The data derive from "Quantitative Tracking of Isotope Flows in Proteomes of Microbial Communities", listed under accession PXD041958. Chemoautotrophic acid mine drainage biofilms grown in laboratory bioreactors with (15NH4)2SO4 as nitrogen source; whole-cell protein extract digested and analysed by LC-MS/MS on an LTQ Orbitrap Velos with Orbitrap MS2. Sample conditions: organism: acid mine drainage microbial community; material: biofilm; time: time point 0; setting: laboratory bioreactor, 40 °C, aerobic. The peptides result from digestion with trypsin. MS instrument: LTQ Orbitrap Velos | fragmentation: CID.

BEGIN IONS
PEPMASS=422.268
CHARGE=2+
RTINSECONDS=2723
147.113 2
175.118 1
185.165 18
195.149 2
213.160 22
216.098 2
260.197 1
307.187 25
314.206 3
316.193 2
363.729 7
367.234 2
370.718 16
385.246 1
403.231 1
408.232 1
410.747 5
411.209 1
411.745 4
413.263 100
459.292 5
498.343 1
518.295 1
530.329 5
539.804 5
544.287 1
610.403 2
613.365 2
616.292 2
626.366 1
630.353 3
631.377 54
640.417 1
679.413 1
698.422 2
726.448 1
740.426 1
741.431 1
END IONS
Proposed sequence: VLTAAQLK 99%
PTMs: none | Calculated monoisotopic mass: 842.5226 Da | Matched intensity: 82% | Bonds covered: 5 of 7 | Measured neutral mass: 842.521 Da | Order taken from the database: V1-L2, A5-Q6
Explained peaks: 147.113 = y1, 260.197 = y2, 459.292 = y4, 530.329 = y5, 631.377 = y6, 316.193 = y6^2, 213.160 = b2, 314.206 = b3, 385.246 = b4, 613.365 = y6-H2O, 307.187 = y6-H2O^2, 726.448 = y7-H2O, 363.729 = y7-H2O^2, 195.149 = b2-H2O, 367.234 = b4-H2O, 679.413 = b7-H2O, 185.165 = a2, 413.263 = parent-H2O^2